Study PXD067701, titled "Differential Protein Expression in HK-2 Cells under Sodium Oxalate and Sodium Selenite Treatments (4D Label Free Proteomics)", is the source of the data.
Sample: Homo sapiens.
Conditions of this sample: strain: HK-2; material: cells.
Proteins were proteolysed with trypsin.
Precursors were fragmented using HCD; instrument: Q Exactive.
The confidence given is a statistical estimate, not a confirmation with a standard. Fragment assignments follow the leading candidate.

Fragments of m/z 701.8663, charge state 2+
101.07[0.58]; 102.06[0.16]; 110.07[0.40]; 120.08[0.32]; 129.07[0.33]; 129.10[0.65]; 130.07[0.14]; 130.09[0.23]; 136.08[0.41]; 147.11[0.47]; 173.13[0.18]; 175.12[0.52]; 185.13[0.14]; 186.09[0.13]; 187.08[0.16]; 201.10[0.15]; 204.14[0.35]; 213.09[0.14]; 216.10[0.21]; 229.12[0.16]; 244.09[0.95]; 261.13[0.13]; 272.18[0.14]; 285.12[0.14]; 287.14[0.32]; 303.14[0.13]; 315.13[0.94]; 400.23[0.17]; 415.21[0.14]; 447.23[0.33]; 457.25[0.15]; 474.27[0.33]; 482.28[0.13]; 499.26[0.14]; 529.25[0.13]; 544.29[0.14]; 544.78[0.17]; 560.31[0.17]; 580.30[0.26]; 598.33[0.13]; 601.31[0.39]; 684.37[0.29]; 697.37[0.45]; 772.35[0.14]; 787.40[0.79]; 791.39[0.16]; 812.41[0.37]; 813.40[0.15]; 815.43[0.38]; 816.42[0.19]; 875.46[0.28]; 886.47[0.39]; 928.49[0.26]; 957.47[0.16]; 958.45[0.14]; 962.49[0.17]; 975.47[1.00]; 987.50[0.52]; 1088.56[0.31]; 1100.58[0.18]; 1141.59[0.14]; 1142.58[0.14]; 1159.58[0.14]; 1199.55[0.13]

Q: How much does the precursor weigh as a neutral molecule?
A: The m/z less the proton mass (1.00728), all multiplied by 2, is 1401.718 Da.

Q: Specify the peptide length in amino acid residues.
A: 14 residues.

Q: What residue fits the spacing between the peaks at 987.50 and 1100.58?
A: The gap amounts to 113.08; the matching residue is leucine or isoleucine (L/I) at residue mass 113.08.

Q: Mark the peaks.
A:
  787.40 y7
  175.12 y1
  987.50 y9
  886.47 y8
  601.31 y6
  1100.58 y10
  285.12 b4-H2O
  272.18 y2
  544.29 y5
  499.26 b6-H2O
  303.14 b4
  598.33 b7-H2O

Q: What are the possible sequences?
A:
* SGSALTVWGTGNPR, almost certain

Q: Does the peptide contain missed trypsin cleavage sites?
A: No missed cleavages.